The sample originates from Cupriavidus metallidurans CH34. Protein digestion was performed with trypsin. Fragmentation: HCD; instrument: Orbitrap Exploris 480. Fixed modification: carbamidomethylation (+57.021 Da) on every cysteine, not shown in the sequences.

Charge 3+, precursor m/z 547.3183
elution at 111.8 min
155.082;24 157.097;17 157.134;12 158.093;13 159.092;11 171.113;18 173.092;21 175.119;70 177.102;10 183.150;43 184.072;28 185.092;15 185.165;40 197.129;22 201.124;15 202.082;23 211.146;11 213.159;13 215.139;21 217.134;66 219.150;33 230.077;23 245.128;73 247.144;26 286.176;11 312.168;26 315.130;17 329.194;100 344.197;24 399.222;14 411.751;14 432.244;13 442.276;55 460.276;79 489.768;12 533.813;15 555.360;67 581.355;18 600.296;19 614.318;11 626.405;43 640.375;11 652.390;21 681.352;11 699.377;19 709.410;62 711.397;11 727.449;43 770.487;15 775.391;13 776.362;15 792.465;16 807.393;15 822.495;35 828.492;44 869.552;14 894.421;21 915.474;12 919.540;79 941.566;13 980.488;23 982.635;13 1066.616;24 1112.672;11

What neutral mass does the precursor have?
The value is 1638.933 Da, the product of (m/z − 1.00728) and 3.

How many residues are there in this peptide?
The peptide is 16 residues long.

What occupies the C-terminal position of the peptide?
It is arginine (R).

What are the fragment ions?
y1 +R at 175.119, y3 +PG at 329.194, y4 +I at 442.276, y5 +L at 555.360, y6 +A at 626.405, y7 +T at 727.449, y8 +T at 828.492, y9 +I at 941.566, b2 +AT at 173.092, b6 at 600.296, b7 +V at 699.377, y1-NH3 at 158.093, y3-NH3 at 312.168, b2-H2O at 155.082, b7-H2O at 681.352, internal-TAL at 286.176, internal-QAD at 315.130, internal-ADIV at 399.222

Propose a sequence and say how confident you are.
ATQADIVITTALIPGR [99%]
Probably mixed in: NDPFVFPLGAGHVIR/3 at m/z 546.96, with b2 at 230.077, y5 at 581.355, y6 at 652.390, y7 at 709.410, y8 at 822.495, y10 at 1066.616